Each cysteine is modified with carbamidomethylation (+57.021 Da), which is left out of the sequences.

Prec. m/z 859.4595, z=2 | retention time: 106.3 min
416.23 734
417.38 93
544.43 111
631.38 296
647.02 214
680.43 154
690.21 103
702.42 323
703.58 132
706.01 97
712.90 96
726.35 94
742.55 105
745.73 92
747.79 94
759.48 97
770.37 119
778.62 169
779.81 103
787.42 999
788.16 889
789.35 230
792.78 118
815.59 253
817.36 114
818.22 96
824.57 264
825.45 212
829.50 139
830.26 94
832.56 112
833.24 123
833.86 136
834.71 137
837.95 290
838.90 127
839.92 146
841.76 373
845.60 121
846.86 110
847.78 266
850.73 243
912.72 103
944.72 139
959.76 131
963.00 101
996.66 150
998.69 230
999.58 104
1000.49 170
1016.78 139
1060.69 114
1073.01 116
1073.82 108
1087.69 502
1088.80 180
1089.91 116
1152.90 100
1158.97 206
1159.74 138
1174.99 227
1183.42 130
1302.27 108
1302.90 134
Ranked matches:
- (carb)-TPIGSFLGSLASQPATK, 90%
Mods: carbamylation on the N-terminus
Elemental formula: C76H124N20O25
Share of listed intensity explained: 38%
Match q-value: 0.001
Protein match: Acetyl-CoA acetyltransferase, mitochondrial (Acat1, Q8QZT1)
Species: Mus musculus
Observed mass: 1716.904 Da
Stretches of unproven order: P2-L7, G8-S9, P14-K17
Explained peaks: 787.42 [y16^2+], 416.23 [y4], 1087.69 [b11], 702.42 [y7], 631.38 [y6], 815.59 [y8], 850.73 [p-H2O^2+], 998.69 [b10-H2O], 1088.80 [b11 13C], 1016.78 [b10], 1302.90 [b13], 703.58 [y7 13C], 959.76 [y10], 544.43 [y5], 999.58 [b10-H2O 13C], 759.48 [b7], 417.38 [y4 13C]

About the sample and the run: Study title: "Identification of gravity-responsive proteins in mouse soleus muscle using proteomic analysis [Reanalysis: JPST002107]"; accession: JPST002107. Sampled organism(s): Mus musculus. The protease used was trypsin. Instrument of acquisition: LTQ Orbitrap Elite. MS2 resolution: low (0.5 m/z tolerance).